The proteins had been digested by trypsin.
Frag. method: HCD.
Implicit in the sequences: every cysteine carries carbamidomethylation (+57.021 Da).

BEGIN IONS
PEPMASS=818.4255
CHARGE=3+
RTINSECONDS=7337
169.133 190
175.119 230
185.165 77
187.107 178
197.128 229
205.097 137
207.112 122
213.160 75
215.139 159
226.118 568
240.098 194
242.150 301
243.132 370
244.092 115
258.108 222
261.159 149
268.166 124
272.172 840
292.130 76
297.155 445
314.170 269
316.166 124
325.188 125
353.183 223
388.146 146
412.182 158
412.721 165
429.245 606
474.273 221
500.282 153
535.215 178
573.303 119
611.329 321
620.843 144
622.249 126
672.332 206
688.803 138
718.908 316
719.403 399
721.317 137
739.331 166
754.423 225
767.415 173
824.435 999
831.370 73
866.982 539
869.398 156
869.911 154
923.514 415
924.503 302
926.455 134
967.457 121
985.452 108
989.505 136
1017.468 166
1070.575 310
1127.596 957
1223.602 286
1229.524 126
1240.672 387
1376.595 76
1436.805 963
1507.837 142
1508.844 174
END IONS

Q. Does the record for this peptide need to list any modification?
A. The answer is no.

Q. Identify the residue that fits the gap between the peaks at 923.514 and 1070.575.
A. Observed difference: 147.061. Matching residue: phenylalanine (F). Residue mass: 147.068.

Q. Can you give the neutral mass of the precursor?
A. Subtract 1.00728 from the m/z and multiply the result by 3: 2452.255 Da.

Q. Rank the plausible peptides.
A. VSFGSQDPQAPVLGFVGGVHGLER - near certain

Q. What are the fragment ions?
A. PV-CO internal (169.133), y1 (175.119), VL-CO internal (185.165), b2 (187.107), PV internal (197.128), FG internal (205.097), VL internal (213.160), PQ internal (226.118), QD internal (244.092), APV internal (268.166), SFG internal (292.130), PQA internal (297.155), b3-H2O (316.166), GSQD internal (388.146), DPQA internal (412.182), y8^2+ (412.721), y4 (474.273), y5 (611.329), y12^2+ (620.843), y14^2+ (718.908), y14^2+ 13C (719.403), b7 (721.317), y15^2+ (754.423), y7 (767.415), y8 (824.435), y17^2+ (866.982), y9 (923.514), y18^2+ (924.503), b10 (1017.468), y10 (1070.575), y11 (1127.596), y12 (1240.672), y14 (1436.805), y15 (1507.837), y15 13C (1508.844)
Another precursor seems to contribute: LEAVSFDQVFAPGQK/2 at m/z 818.42, with b2 (243.132), b3 (314.170), y4 (429.245), y5 (500.282), y9 (989.505), y11 (1223.602)